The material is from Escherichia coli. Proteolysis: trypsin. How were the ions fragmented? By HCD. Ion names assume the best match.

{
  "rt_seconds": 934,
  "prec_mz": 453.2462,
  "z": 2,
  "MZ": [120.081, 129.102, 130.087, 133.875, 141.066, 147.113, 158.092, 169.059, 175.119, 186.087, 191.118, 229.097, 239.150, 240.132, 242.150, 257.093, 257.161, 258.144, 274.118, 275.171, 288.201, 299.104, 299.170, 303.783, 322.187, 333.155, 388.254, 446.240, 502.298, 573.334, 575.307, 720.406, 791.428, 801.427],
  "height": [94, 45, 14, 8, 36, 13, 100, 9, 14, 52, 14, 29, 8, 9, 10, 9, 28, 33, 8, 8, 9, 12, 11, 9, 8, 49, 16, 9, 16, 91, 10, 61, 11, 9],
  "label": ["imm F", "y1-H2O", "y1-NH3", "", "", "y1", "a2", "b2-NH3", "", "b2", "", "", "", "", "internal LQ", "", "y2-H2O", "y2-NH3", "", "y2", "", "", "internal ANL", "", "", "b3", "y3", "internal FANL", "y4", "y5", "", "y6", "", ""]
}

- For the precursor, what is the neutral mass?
  904.478 Da, obtained as 2 × (m/z − 1.00728).

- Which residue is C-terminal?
  Lysine, written K.

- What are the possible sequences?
  NAFANLQK
Confidence in the match: 99%
Could also be: none close

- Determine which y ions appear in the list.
  y1, y2, y3, y4, y5 and y6.

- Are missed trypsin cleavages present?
  No missed sites.

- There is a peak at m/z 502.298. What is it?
  m/z 502.298 is labelled y4, which refers to the last 4 residues (NLQK), charge 1+.

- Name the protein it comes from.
  PTS system glucose-specific EIICB component (ptsG, P69788), residues 4 to 11.